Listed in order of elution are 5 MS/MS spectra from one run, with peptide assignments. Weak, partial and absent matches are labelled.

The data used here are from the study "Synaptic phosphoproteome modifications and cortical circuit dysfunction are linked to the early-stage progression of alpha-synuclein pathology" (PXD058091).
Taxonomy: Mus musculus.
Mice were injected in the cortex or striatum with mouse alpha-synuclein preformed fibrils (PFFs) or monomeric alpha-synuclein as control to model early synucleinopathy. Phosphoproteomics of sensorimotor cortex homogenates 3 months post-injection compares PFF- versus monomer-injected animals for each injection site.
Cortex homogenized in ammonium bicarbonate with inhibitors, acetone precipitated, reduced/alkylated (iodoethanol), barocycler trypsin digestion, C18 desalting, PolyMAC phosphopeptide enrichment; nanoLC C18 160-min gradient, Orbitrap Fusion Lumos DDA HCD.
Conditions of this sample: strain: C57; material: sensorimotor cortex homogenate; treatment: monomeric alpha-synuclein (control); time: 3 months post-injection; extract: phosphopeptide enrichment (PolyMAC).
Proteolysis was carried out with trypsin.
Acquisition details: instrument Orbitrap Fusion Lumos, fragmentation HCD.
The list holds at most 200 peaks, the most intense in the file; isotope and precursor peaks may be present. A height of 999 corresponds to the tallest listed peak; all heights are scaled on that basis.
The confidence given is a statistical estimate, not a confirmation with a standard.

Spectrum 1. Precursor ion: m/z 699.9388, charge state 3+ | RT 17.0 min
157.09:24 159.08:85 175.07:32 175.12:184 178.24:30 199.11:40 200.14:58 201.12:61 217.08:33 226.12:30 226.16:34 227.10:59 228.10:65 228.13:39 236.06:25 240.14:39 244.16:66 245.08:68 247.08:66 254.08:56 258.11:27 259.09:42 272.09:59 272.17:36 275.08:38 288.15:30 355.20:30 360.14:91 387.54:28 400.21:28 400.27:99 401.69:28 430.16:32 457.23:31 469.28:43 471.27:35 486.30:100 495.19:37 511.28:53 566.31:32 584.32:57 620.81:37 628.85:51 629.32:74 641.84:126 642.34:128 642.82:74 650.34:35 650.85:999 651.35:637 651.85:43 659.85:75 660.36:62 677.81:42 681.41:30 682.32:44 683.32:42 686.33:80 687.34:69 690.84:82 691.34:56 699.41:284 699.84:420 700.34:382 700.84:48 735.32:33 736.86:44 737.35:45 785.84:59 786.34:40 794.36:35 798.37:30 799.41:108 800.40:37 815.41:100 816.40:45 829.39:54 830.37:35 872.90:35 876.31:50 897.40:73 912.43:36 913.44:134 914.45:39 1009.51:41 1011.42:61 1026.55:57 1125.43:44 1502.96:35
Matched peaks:
175.12 → y_1 +R
400.27 → y_3 +PK
1011.42 → y_8
735.32 → y_12++
785.84 → y_13++ +T
159.08 → b_2 +SA
469.28 → y_4-H3PO4
584.32 → y_5-H3PO4
799.41 → y_7-H3PO4
400.21 → y_7-H3PO4++
913.44 → y_8-H3PO4
457.23 → y_8-H3PO4++
1026.55 → y_9-H3PO4
686.33 → y_12-H3PO4++
736.86 → y_13-H3PO4++
794.36 → y_14-H3PO4++
228.10 → b_3-H3PO4
430.16 → b_5-H3PO4
876.31 → b_9-H3PO4
737.35 → y_13-H3PO4++ iso1
786.34 → y_13++ iso1
914.45 → y_8-H3PO4 iso1
Proposed peptides:
  SAS(+79.97)SDTSEELNSQDS(+79.97)PKR - 0.65
  SASS(+79.97)DTSEELNSQDS(+79.97)PKR - 0.25
  S(+79.97)ASSDTSEELNSQDS(+79.97)PKR - 0.05
Positional isomers that this scan does not fully resolve.
Neutral mass: 2096.795 Da

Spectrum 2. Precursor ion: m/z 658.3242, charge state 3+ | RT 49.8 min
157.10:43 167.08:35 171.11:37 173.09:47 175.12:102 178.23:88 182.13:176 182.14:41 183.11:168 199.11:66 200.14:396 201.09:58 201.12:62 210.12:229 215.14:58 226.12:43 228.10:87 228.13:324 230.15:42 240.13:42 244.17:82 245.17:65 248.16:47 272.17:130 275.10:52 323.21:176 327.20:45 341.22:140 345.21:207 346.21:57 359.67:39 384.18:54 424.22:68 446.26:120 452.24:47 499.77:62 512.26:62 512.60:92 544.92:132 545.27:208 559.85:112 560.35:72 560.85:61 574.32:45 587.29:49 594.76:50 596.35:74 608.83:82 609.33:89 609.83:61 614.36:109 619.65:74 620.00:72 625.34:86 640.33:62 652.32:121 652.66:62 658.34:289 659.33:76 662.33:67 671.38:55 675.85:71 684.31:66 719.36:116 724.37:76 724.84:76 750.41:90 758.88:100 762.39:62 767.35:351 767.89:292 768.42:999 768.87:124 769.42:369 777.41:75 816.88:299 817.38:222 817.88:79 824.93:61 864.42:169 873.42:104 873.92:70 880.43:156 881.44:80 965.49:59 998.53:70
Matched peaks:
248.16 → y_2 +TK
345.21 → y_3 +P
446.26 → y_4 +T
574.32 → y_5 +Q
671.38 → y_6 +P
768.42 → y_7 +P
724.84 → y_13++
816.88 → y_15++ +PS
544.92 → y_15+++
873.42 → y_16++ +L
228.13 → b_2 +QV
341.22 → b_3 +L
230.15 → y_2-H2O
327.20 → y_3-H2O
750.41 → y_7-H2O
998.53 → y_9-H3PO4
499.77 → y_9-H3PO4++
675.85 → y_13-H3PO4++
719.36 → y_14-H3PO4++
767.89 → y_15-H3PO4++
864.42 → y_16-H2O++
210.12 → b_2-H2O
323.21 → b_3-H2O
594.76 → b_11-NH3++
200.14 → a_2
652.32 → parent-H2O+++
652.66 → parent-NH3+++
171.11 → internal TP-CO
199.11 → internal TP
226.12 → internal PQ
346.21 → y_3 iso1
769.42 → y_7 iso1
817.38 → y_15++ iso1
817.88 → y_15++ iso2
873.92 → y_16++ iso1
Proposed peptides:
  QVLPSGASHFT(+79.97)PPQTPTK - 0.95
Neutral mass: 1971.951 Da
Residues whose order the peaks leave open: Q1-V2, P4-S5, G6-T11, T17-K18

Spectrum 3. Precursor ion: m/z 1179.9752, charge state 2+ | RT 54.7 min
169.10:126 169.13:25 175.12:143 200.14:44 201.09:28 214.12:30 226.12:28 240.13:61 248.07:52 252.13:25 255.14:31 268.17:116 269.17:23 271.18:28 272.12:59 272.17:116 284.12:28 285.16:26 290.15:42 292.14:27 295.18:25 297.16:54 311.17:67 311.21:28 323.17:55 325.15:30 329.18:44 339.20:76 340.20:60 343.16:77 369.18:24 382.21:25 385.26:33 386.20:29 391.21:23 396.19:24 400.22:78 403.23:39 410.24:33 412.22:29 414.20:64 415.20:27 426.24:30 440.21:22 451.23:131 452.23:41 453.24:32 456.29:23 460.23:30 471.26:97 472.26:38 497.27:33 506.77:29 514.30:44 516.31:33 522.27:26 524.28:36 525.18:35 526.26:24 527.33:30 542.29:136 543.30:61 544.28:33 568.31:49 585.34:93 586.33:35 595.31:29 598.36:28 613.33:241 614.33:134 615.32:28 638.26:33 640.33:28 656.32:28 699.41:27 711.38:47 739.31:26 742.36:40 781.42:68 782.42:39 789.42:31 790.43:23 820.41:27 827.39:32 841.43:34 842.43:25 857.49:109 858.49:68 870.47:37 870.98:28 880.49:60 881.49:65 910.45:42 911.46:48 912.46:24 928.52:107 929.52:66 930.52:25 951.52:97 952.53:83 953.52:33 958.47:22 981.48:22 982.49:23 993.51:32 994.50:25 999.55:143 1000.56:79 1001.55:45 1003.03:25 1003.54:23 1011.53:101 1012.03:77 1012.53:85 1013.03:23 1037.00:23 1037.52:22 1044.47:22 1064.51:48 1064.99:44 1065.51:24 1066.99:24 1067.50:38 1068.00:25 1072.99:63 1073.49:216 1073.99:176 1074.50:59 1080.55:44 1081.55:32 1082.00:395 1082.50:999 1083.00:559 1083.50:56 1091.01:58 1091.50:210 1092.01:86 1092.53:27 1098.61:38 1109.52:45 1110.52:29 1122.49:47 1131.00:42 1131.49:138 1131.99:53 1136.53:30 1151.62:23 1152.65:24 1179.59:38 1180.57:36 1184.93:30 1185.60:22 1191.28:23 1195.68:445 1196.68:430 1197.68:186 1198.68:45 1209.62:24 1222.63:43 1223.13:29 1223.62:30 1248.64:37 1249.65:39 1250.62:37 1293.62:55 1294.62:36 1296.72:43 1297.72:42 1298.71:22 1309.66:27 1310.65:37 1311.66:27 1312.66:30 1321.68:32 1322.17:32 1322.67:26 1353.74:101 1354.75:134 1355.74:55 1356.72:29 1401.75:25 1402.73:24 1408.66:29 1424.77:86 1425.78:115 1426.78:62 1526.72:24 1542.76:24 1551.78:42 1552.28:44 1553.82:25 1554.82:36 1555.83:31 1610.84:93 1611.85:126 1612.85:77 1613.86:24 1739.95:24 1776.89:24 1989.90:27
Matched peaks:
175.12 → y_1 +R
290.15 → y_2 +D
403.23 → y_3 +L
516.31 → y_4 +L
248.07 → b_2 +SC(+57.02)
525.18 → b_4 +YN
638.26 → b_5 +L
739.31 → b_6 +T
386.20 → y_3-NH3
585.34 → y_5-H3PO4
Proposed peptides:
  SC(+57.02)YNLTNPSDSGRGS(+79.97)S(+79.97)LLDR - 0.20
  SC(+57.02)YNLTNPS(+79.97)DSGRGSS(+79.97)LLDR - 0.20
  SC(+57.02)YNLTNPSDS(+79.97)GRGSS(+79.97)LLDR - 0.20
  SC(+57.02)YNLT(+79.97)NPSDSGRGSS(+79.97)LLDR - 0.05
Positional isomers that this scan does not fully resolve.
Neutral mass: 2357.936 Da

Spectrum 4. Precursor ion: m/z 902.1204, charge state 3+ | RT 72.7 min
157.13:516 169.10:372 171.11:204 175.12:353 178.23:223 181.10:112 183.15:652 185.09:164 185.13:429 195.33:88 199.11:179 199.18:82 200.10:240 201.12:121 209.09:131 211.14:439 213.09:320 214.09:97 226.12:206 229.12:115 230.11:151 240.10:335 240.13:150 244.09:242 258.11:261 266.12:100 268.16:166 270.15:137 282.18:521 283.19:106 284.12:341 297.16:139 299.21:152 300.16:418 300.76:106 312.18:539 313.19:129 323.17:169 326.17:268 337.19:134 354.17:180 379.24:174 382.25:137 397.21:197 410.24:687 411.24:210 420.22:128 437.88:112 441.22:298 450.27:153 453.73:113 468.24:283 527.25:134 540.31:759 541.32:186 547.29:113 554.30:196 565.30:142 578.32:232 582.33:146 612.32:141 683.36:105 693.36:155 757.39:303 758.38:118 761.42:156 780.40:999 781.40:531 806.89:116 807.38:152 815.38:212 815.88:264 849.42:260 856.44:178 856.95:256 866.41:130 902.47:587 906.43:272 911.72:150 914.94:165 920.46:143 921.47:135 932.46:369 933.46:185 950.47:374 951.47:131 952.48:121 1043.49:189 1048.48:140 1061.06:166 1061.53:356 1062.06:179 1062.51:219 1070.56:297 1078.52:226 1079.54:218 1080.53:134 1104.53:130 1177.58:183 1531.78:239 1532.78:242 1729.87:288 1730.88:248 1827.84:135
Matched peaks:
175.12 → y_1 +R
312.18 → y_2 +H
441.22 → y_3 +E
554.30 → y_4 +L
780.40 → y_6 +PE
815.38 → y_14++
185.13 → b_2 +AL
300.16 → b_3 +D
397.21 → b_4 +P
468.24 → b_5 +A
565.30 → b_6 +P
849.42 → y_7-H3PO4
950.47 → y_8-H3PO4
1078.52 → y_9-H3PO4
1177.58 → y_10-H3PO4
1531.78 → y_14-H3PO4
1061.53 → y_19-H2O++
547.29 → b_6-H2O
157.13 → a_2
268.16 → internal PLG
282.18 → internal APL
284.12 → internal DPA
297.16 → internal AQP
313.19 → internal LAQ
326.17 → internal LDP
379.24 → internal PAPL
410.24 → internal PLAQ
450.27 → internal PAPLA
283.19 → internal APL iso1
411.24 → internal PLAQ iso1
781.40 → y_6 iso1
1532.78 → y_14-H3PO4 iso1
Proposed peptides:
  ALDPAPLAQPTPLGSVQTS(+79.97)PELEHR - 0.98
Neutral mass: 2703.339 Da
Residues whose order the peaks leave open: A1-L2, L7-T11, P12-S19, P20-E21

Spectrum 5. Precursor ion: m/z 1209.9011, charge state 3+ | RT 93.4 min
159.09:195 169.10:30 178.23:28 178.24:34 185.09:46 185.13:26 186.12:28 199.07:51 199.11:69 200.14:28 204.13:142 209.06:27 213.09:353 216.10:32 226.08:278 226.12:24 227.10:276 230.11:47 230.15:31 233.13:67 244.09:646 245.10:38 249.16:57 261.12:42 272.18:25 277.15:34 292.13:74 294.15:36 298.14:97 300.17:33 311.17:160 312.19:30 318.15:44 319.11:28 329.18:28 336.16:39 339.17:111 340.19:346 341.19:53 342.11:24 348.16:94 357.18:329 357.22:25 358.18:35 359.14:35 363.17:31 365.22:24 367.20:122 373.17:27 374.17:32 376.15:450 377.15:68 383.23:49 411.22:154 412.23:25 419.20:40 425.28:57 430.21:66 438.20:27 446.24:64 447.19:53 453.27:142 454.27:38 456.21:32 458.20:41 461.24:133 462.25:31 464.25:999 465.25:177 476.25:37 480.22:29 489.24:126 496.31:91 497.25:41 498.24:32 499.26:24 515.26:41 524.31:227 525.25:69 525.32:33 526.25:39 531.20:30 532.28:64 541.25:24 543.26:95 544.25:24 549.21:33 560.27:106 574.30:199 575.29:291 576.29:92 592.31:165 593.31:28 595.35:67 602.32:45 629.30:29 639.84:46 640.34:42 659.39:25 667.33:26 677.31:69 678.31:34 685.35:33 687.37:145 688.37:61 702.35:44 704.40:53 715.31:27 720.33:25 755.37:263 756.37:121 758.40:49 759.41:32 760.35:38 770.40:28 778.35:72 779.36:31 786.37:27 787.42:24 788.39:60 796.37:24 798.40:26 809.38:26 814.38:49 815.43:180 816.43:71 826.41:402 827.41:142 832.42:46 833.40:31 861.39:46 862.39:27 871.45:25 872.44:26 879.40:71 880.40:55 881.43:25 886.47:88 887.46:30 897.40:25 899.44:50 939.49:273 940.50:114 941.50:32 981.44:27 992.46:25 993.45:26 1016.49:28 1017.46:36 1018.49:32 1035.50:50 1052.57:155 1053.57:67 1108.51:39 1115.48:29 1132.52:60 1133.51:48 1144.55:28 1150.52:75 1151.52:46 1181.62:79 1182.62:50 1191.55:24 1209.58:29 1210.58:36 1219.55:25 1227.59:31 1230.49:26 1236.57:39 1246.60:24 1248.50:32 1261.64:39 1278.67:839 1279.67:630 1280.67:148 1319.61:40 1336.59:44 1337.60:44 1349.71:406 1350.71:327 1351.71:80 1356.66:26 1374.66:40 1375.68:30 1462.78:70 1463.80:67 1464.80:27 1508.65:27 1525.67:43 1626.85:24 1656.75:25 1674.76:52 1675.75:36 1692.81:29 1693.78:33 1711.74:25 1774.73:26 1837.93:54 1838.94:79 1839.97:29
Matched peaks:
204.13 → y_2 +GK
367.20 → y_3 +Y
464.25 → y_4 +P
592.31 → y_5 +Q
755.37 → y_6 +Y
826.41 → y_7 +A
939.49 → y_8 +I
1052.57 → y_9 +I
1181.62 → y_10 +E
1278.67 → y_11 +P
639.84 → y_11++
1349.71 → y_12 +A
1462.78 → y_13 +I
1837.93 → y_16 +PDY
1692.81 → y_29++
244.09 → b_2 +EN
357.18 → b_3 +I
543.26 → b_4 +W
715.31 → b_6 +DG
814.38 → b_7 +V
186.12 → y_2-H2O
446.24 → y_4-H2O
575.29 → y_5-NH3
809.38 → y_7-NH3
1261.64 → y_11-NH3
226.08 → b_2-H2O
339.17 → b_3-H2O
525.25 → b_4-H2O
796.37 → b_7-H2O
1227.59 → b_11-H2O
1374.66 → b_12-H2O
1336.59 → b_23-NH3++
216.10 → a_2
329.18 → a_3
515.26 → a_4
169.10 → internal AP
185.09 → internal PD-CO
185.13 → internal IA
199.11 → internal PE-CO
213.09 → internal PD
226.12 → internal QP
227.10 → internal PE
230.15 → internal TK
233.13 → internal PY-CO
249.16 → internal YI-CO
261.12 → internal PY
272.18 → internal IW-CO
277.15 → internal YI
292.13 → internal YQ
298.14 → internal APE
300.17 → internal IW
318.15 → internal PYG
340.19 → internal PEI
359.14 → internal WDG
363.17 → internal AYQ
373.17 → internal DGVT
376.15 → internal PDY
411.22 → internal IAPE
453.27 → internal PEII
458.20 → internal WDGV
476.25 → internal IAYQ
489.24 → internal PDYI
524.31 → internal PEIIA
560.27 → internal PDYIA
687.37 → internal PEIIAY
159.09 → immonium W
245.10 → b_2 iso1
341.19 → internal PEI iso1
358.18 → b_3 iso1
377.15 → internal PDY iso1
412.23 → internal IAPE iso1
454.27 → internal PEII iso1
465.25 → y_4 iso1
526.25 → b_4-H2O iso1
576.29 → y_5-NH3 iso1
593.31 → y_5 iso1
640.34 → y_11++ iso1
688.37 → internal PEIIAY iso1
756.37 → y_6 iso1
827.41 → y_7 iso1
940.50 → y_8 iso1
941.50 → y_8 iso2
1053.57 → y_9 iso1
1182.62 → y_10 iso1
1279.67 → y_11 iso1
1280.67 → y_11 iso2
1350.71 → y_12 iso1
1351.71 → y_12 iso2
1375.68 → b_12-H2O iso1
1838.94 → y_16 iso1
Proposed peptides:
  ENIWDGVTTKTFC(+57.02)GT(+79.97)PDYIAPEIIAYQPYGK - 0.55
  ENIWDGVT(+79.97)TKTFC(+57.02)GTPDYIAPEIIAYQPYGK - 0.15
  ENIWDGVTTKT(+79.97)FC(+57.02)GTPDYIAPEIIAYQPYGK - 0.10
  ENIWDGVTT(+79.97)KTFC(+57.02)GTPDYIAPEIIAYQPYGK - 0.10
Positional isomers that this scan does not fully resolve.
Neutral mass: 3626.681 Da